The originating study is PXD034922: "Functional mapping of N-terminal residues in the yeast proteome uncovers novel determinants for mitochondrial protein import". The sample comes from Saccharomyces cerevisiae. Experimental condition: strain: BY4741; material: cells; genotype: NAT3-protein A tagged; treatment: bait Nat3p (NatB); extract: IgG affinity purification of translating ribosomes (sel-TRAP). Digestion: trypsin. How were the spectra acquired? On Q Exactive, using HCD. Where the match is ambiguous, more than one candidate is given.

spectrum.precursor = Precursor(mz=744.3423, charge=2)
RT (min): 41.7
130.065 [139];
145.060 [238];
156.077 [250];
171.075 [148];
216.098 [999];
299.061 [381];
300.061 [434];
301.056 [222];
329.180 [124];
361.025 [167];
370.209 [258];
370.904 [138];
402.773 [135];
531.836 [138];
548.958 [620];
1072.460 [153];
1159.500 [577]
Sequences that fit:
1. SGALSENDNMVTLH (90%)
Elemental formula: C60H98N18O24S
Calculated monoisotopic mass: 1486.6722 Da
Precursor error: -1.5 ppm
Bond coverage: 6 of 13
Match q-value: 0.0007
Protein: H/ACA ribonucleoprotein complex subunit CBF5 (CBF5, P33322)
Residues: 221-234
Organism: Saccharomyces cerevisiae
Neutral mass: 1486.670 Da
Termini: one end was not made by the enzyme
Fragment ions: 216.10: b3, 1159.50: y10, 370.21: y3, 156.08: y1, 145.06: b2, 1072.46: y9, 329.18: b4